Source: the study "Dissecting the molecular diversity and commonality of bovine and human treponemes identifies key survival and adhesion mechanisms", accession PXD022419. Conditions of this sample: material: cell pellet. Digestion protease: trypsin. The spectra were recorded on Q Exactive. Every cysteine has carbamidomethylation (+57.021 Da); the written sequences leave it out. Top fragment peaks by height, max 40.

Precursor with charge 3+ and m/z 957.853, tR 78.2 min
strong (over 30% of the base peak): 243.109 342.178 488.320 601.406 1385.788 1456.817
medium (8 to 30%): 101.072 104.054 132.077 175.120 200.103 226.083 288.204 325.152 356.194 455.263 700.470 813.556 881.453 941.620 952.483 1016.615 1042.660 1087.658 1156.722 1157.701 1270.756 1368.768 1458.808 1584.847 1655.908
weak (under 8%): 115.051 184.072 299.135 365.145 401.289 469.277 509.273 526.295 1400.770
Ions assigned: 175.120 = y1 +R, 288.204 = y2 +L, 401.289 = y3 +L, 488.320 = y4 +S, 601.406 = y5 +L, 700.470 = y6 +V, 1016.615 = y9 +TQS, 1087.658 = y10 +A, 243.109 = b2 +NQ, 356.194 = b3 +I, 469.277 = b4 +L, 226.083 = b2-17, 200.103 = internal-AQ, 101.072 = Imm-Q, 104.054 = Imm-M
Top hit: NQILVQSGTAM(ox)LAQANQATQSVLSLLR (0.90)
Elemental formula: C121H211N37O41S | Bond coverage: 11 of 26 | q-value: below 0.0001 | Protein: Flagellar filament 33 kDa core protein (P21989) | Location: 260-286 | Precursor neutral mass: 2870.537 Da | Stretches of unproven order: N1-Q2, V5-Q17, T19-S21